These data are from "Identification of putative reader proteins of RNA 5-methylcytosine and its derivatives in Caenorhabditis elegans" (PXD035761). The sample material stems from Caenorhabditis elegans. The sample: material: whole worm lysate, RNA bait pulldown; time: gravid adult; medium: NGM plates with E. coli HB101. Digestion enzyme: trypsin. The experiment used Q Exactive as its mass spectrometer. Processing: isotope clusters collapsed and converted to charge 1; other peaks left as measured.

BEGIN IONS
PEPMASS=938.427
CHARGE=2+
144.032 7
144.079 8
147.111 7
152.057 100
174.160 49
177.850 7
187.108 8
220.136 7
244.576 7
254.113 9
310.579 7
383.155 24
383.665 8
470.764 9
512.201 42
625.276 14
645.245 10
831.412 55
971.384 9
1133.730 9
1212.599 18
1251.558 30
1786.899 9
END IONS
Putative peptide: VN(-17.03)GEEIEYQPESEIEK (confidence 0.40)
Measured neutral mass: 1874.839 Da
Peak assignments: 831.412: y7, 512.201: b5, 1251.558: y10, 383.155: b4, 625.276: b6, 254.113: b3, 147.111: y1